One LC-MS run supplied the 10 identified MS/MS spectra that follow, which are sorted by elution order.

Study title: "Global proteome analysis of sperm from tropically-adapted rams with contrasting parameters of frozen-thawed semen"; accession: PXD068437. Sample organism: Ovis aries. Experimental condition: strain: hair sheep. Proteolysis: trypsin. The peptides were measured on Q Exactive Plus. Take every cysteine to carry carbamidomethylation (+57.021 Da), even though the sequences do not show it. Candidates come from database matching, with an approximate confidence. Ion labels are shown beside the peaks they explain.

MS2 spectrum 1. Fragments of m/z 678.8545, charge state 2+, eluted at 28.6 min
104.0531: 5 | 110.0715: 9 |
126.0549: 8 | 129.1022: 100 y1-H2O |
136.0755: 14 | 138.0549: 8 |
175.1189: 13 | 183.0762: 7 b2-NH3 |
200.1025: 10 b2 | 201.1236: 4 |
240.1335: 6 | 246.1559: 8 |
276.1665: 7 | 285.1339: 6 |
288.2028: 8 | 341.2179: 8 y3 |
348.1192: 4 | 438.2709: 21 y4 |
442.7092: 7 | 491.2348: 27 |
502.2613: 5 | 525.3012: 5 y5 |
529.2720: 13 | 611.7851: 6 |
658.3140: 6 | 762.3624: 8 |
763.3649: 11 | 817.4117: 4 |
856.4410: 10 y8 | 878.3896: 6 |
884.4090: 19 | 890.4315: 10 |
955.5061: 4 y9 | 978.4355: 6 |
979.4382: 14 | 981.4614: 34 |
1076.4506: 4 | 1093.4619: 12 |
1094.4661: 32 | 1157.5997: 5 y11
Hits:
  AQTTVTTESPPPK	fairly high

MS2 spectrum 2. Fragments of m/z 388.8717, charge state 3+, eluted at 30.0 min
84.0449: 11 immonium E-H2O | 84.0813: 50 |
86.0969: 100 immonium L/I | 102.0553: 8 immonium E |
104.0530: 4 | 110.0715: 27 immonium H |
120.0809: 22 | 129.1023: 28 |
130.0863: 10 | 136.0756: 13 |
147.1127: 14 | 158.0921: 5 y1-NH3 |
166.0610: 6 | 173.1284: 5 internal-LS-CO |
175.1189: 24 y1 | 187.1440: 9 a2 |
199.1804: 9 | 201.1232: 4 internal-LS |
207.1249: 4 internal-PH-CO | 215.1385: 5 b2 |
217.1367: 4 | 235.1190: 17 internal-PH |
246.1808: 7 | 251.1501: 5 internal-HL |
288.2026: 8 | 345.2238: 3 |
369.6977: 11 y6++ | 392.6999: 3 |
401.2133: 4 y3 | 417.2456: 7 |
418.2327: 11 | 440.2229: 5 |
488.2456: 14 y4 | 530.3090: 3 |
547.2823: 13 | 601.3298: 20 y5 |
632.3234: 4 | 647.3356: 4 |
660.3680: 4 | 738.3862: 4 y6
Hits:
  ITDPHLSPER	high

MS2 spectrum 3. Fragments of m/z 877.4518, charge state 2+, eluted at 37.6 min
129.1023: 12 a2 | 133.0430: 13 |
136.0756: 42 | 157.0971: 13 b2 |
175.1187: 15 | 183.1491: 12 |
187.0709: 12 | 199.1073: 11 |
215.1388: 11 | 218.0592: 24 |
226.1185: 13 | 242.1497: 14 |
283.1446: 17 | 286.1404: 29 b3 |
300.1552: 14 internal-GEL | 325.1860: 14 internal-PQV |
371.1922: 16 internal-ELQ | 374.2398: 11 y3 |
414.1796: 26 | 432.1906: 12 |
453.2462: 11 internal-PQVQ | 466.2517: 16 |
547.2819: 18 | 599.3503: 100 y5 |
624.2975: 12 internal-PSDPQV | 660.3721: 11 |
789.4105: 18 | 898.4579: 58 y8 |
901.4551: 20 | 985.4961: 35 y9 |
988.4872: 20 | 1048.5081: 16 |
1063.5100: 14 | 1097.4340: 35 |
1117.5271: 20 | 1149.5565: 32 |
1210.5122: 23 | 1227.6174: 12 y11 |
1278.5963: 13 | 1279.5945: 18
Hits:
  VGELQELSPSDPQVQK	fairly high

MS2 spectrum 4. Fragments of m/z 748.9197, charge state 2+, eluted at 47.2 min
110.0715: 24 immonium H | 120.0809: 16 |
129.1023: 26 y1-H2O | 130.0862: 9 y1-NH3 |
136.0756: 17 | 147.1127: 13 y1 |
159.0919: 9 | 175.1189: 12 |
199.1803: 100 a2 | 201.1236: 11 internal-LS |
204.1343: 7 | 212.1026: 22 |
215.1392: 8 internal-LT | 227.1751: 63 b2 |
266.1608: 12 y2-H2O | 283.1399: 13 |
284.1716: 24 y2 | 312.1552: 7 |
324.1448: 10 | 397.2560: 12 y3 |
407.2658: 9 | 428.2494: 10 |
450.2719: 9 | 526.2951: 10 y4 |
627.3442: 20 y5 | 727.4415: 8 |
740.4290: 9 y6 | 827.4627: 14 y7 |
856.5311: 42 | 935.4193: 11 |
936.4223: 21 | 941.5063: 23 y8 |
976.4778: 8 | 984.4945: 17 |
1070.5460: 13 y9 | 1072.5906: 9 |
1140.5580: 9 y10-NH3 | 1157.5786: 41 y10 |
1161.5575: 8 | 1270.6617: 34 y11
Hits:
  LILSENSLTELHK	high

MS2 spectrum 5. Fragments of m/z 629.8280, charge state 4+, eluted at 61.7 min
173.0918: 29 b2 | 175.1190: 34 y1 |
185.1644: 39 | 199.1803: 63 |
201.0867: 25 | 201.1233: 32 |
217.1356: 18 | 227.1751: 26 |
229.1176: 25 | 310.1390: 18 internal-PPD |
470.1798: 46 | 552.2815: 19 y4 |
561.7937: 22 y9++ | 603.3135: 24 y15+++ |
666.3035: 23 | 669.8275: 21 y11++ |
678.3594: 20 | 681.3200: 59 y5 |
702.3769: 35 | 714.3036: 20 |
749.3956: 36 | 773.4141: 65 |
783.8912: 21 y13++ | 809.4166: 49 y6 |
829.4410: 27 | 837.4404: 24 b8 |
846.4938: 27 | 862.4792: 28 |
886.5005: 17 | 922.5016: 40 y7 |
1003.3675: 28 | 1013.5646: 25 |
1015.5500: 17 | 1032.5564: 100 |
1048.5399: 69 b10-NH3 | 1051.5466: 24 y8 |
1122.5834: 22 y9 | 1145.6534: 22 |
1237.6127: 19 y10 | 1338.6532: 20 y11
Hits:
  ATVKPPDQLDLTDAELKEEFTR	high

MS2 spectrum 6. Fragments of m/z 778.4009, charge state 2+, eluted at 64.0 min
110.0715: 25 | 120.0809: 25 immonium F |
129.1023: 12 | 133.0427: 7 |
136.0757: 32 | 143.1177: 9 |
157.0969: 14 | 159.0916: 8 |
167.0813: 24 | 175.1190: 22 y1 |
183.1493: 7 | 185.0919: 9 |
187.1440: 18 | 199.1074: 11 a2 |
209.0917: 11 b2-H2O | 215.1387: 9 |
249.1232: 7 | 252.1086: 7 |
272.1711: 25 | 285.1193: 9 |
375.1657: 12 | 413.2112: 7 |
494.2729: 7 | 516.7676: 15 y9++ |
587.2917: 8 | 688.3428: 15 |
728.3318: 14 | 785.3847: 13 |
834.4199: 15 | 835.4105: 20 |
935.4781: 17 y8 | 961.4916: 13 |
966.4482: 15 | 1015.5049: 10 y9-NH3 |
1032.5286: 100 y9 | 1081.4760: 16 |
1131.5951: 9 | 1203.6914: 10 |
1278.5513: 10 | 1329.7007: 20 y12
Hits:
  EPPSLPPNMTFGIR	fairly high
Probable co-eluting peptide: TLNM(+15.99)DMFTWEPR [z=2] - 215.1387 (b2), 272.1711 (y2), 587.2917 (y4), 688.3428 (y5), 835.4105 (y6), 966.4482 (y7), 1081.4760 (y8)

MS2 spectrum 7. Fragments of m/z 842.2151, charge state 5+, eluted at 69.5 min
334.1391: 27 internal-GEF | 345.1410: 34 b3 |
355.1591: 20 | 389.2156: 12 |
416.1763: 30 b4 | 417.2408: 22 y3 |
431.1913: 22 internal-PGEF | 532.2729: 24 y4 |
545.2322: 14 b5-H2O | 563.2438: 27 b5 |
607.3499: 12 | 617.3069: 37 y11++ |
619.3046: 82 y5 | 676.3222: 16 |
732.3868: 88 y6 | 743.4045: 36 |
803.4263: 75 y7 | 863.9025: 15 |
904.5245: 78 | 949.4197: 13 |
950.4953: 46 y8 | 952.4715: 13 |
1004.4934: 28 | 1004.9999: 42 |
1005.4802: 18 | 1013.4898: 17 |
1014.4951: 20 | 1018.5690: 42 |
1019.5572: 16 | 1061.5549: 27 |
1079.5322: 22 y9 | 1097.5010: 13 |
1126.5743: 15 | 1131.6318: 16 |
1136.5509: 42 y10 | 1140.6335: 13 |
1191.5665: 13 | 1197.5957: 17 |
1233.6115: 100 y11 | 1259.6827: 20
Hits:
  SQEAFCPLAPNTSHHQHPQAHVSVSILPGEFALSDELR	fairly high

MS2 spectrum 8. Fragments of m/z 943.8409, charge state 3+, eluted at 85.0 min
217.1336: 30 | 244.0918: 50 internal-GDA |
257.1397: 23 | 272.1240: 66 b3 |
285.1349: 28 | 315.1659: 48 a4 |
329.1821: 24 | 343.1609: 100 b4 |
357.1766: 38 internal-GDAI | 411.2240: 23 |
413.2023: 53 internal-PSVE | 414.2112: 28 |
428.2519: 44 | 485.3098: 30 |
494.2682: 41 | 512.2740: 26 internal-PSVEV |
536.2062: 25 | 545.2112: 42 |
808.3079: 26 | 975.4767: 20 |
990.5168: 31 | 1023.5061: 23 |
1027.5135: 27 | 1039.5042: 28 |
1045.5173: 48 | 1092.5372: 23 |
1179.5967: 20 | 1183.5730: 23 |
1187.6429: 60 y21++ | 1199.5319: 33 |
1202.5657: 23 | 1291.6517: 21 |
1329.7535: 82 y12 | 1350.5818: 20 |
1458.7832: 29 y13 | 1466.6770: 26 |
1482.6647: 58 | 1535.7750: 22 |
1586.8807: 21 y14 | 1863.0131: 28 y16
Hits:
  VGDAIPSVEVFEKEPGNKVNLAELFK	fairly high

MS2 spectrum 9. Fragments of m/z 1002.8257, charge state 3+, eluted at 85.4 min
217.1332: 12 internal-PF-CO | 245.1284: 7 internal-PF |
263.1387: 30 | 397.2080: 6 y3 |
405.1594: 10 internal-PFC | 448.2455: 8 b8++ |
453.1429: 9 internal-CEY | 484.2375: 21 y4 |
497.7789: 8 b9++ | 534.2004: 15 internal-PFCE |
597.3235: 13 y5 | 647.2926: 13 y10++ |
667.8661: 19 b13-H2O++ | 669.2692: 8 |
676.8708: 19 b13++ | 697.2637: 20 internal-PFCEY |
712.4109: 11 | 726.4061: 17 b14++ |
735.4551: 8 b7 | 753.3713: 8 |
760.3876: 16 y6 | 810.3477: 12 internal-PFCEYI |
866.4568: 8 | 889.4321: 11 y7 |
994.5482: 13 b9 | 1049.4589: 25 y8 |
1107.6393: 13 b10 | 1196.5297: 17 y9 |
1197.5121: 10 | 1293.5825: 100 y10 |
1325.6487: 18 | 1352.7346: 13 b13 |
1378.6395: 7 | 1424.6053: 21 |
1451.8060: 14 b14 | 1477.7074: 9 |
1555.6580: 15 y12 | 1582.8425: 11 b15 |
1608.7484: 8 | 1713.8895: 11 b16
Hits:
  KIISGVHCVLTSGVMMPFCEYISSYK	high

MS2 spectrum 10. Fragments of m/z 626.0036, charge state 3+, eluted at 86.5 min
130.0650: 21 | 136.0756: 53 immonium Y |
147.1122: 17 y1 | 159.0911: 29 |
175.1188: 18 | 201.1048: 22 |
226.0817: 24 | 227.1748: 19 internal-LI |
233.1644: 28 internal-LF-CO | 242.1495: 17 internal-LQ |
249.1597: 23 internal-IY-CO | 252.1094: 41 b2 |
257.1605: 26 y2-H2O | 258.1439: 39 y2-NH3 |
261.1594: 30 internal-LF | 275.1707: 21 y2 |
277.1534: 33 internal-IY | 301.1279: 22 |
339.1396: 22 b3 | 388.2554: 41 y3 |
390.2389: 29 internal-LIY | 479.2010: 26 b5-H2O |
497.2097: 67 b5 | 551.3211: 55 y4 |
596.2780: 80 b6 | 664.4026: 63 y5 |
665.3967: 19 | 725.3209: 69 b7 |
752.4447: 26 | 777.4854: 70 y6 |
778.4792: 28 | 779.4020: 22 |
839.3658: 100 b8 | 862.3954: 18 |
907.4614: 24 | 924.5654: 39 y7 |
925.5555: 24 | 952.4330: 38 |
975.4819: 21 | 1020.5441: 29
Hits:
  NHSSAVENLFLIYLQK	high